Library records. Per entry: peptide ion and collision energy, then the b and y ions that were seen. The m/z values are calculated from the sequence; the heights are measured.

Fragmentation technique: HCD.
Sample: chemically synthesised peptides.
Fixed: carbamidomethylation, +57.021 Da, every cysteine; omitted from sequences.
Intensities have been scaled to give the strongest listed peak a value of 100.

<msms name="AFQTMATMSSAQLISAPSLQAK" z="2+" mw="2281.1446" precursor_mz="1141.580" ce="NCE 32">
<mz>147.113 218.150 219.113 346.208 347.171 448.219 459.293 546.325 579.260 643.377 650.297 714.414 751.344 801.446 914.531 1027.615 1155.673 1226.710 1313.742 1400.774 1531.815 1632.863 1703.900</mz>
<intensity>3.0 7.0 6.0 13.0 8.0 13.0 6.0 5.0 8.0 100.0 6.0 27.0 7.0 49.0 19.0 15.0 11.0 11.0 18.0 32.0 16.0 17.0 15.0</intensity>
<assignment>"y1" "y2" "b2" "y3" "b3" "b4" "y4" "y5" "b5" "y6" "b6" "y7" "b7" "y8" "y9" "y10" "y11" "y12" "y13" "y14" "y15" "y16" "y17"</assignment>
</msms>

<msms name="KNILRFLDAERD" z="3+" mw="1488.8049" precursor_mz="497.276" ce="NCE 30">
<mz>243.145 290.146 356.229 490.226 500.801 511.257 567.799 605.253 624.341 681.362 718.337 865.405</mz>
<intensity>1.0 3.0 1.0 15.0 3.0 4.0 16.0 7.0 36.0 100.0 2.0 2.0</intensity>
<assignment>"b2" "y2" "b3" "y4" "b8^2+" "y8^2+" "y9^2+" "y5" "y10^2+" "y11^2+" "y6" "y7"</assignment>
</msms>

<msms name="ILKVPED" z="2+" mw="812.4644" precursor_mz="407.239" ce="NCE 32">
<mz>134.045 227.175 263.087 355.270 360.140 454.339 459.209 587.304 700.388</mz>
<intensity>8.0 3.0 4.0 1.0 100.0 7.0 9.0 10.0 8.0</intensity>
<assignment>"y1" "b2" "y2" "b3" "y3" "b4" "y4" "y5" "y6"</assignment>
</msms>

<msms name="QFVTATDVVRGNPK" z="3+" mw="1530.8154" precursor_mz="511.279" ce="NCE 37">
<mz>147.113 244.166 276.134 375.203 385.238 415.230 442.751 493.275 528.793 571.331 579.317 628.852 670.399 702.386 769.468 884.495 985.543 1056.580 1157.627</mz>
<intensity>23.0 83.0 15.0 10.0 37.0 10.0 15.0 71.0 68.0 22.0 100.0 19.0 38.0 6.0 54.0 60.0 84.0 39.0 20.0</intensity>
<assignment>"y1" "y2" "b2" "b3" "y7^2+" "y4" "y8^2+" "y9^2+" "y10^2+" "y5" "y11^2+" "y12^2+" "y6" "y13^2+" "y7" "y8" "y9" "y10" "y11"</assignment>
</msms>

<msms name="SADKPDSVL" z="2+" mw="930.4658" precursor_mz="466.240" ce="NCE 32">
<mz>132.102 159.076 231.170 274.103 402.198 530.282 658.377 701.310 773.404 800.378</mz>
<intensity>100.0 27.0 6.0 10.0 7.0 15.0 7.0 72.0 17.0 24.0</intensity>
<assignment>"y1" "b2" "y2" "b3" "b4" "y5" "y6" "b7" "y7" "b8"</assignment>
</msms>

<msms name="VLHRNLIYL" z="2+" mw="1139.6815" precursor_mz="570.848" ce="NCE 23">
<mz>132.102 213.160 295.165 350.219 367.227 408.249 423.769 464.772 505.301 506.320 521.314 620.363 733.447 791.477 846.531 928.536 1009.594</mz>
<intensity>5.0 5.0 76.0 4.0 36.0 3.0 65.0 38.0 91.0 3.0 8.0 2.0 20.0 6.0 100.0 15.0 7.0</intensity>
<assignment>"y1" "b2" "y2" "b3" "b6^2+" "y3" "b7^2+" "y7^2+" "b8^2+" "b4" "y8^2+" "b5" "b6" "y6" "b7" "y7" "b8"</assignment>
</msms>

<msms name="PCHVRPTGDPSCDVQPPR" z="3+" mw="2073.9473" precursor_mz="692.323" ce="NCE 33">
<mz>175.119 258.091 272.172 369.224 395.150 497.283 510.738 528.251 596.352 650.319 711.378 740.309 791.376 840.910 853.872 871.409 905.441 909.439 958.441 989.455 1020.468 1055.494 1227.542</mz>
<intensity>32.0 28.0 12.0 44.0 7.0 19.0 61.0 21.0 38.0 16.0 35.0 19.0 11.0 32.0 9.0 41.0 11.0 100.0 29.0 35.0 61.0 98.0 7.0</intensity>
<assignment>"y1" "b2" "y2" "y3" "b3" "y4" "b9^2+" "y9^2+" "y5" "b5" "y6" "b13^2+" "y14^2+" "y15^2+" "b15^2+" "y7" "b8" "y16^2+" "y8" "y17^2+" "b9" "y9" "y11"</assignment>
</msms>

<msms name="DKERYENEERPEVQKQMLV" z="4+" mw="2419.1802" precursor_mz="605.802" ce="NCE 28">
<mz>118.086 231.170 244.129 411.193 529.273 532.736 644.313 675.308 678.869 683.346 687.000 726.360 730.680 743.390 768.374 800.412 837.890 901.919 965.966</mz>
<intensity>30.8 38.5 7.7 15.4 38.5 7.7 15.4 15.4 15.4 15.4 38.5 100.0 46.1 15.4 15.4 15.4 15.4 38.5 23.1</intensity>
<assignment>"y1" "y2" "b2" "b6^2+" "b4" "b8^2+" "b15^3+" "b10^2+" "y11^2+" "y16^3+" "b16^3+" "y17^3+" "b17^3+" "y12^2+" "b18^3+" "y13^2+" "b13^2+" "b14^2+" "b15^2+"</assignment>
</msms>

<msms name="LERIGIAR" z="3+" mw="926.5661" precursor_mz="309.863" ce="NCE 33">
<mz>175.119 200.121 246.156 265.176 343.227 359.240 399.235 407.748 416.262 512.319 529.346 569.341</mz>
<intensity>36.0 1.0 22.0 1.0 37.0 7.0 19.0 100.0 46.0 3.0 35.0 18.0</intensity>
<assignment>"y1" "b3^2+" "y2" "y5^2+" "y6^2+" "y3" "b3" "y7^2+" "y4" "b4" "y5" "b5"</assignment>
</msms>

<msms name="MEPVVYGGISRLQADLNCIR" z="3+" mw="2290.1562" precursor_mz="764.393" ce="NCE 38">
<mz>175.119 261.090 288.203 358.143 431.216 448.234 457.212 562.277 629.838 673.354 675.361 729.896 758.407 786.917 790.388 861.425 868.449 917.983 967.517 989.483 1016.044 1102.567</mz>
<intensity>36.0 29.0 7.0 6.0 4.0 2.0 2.0 2.0 2.0 7.0 62.0 2.0 14.0 64.0 7.0 15.0 100.0 83.0 32.0 9.0 40.0 14.0</intensity>
<assignment>"y1" "b2" "y2" "b3" "y7^2+" "y3" "b4" "y4" "y10^2+" "y11^2+" "y5" "y12^2+" "y13^2+" "y14^2+" "y6" "y7" "y15^2+" "y16^2+" "y17^2+" "y8" "y18^2+" "y9"</assignment>
</msms>

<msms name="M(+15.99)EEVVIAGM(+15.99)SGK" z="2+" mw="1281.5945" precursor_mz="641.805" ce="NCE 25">
<mz>147.113 204.134 277.085 291.166 406.128 438.202 495.223 505.196 566.260 604.265 679.344 717.349 778.413 788.386 877.481 992.443 1006.524 1079.475 1135.566</mz>
<intensity>2.0 3.0 56.0 7.0 67.0 4.0 40.0 66.0 68.0 36.0 89.0 14.0 100.0 10.0 54.0 2.0 45.0 1.0 8.0</intensity>
<assignment>"y1" "y2" "b2" "y3" "b3" "y4" "y5" "b4" "y6" "b5" "y7" "b6" "y8" "b7" "y9" "b9" "y10" "b10" "y11"</assignment>
</msms>